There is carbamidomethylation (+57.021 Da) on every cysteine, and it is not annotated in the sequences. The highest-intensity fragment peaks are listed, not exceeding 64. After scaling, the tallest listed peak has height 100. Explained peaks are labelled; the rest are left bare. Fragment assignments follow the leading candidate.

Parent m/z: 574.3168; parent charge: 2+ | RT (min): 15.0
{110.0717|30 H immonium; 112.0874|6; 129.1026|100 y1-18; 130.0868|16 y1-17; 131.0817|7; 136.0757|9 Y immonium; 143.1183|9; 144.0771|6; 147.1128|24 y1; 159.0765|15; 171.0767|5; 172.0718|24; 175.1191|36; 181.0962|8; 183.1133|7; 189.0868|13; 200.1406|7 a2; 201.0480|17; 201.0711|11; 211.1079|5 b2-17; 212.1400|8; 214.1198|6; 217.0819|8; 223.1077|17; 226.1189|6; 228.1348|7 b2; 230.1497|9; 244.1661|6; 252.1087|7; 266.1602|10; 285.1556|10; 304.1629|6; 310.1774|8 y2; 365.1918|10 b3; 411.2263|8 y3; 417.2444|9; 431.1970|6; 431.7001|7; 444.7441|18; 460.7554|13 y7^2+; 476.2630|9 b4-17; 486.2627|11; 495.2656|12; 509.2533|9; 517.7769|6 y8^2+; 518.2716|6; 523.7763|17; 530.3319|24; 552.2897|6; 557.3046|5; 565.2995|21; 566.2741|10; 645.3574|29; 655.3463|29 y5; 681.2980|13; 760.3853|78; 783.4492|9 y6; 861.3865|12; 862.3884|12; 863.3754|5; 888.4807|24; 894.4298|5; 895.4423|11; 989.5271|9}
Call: LNHKPFTYK
Confidence: 99%
Molecular formula: C55H82N14O13
Calculated mass: 1146.6186 Da
Precursor mass error: +0.4 ppm
Intensity explained: 32%
Bond coverage: 7 of 8
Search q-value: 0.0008
Likely interfering peptide: TGTKDDIIER, charge 2, m/z 574.30; its peaks: b2 159.0765, y1 175.1191, y2 304.1629, y3 417.2444, y4 530.3319, y5 645.3574, y6 760.3853, y7 888.4807, y8 989.5271

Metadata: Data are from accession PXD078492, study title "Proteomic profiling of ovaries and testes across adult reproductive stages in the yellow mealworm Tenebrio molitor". The sample material stems from Tenebrio molitor. Conditions of this sample: material: ovary; time: 1 days post-eclosion. The digestion used trypsin. Measured on Q Exactive HF (HCD).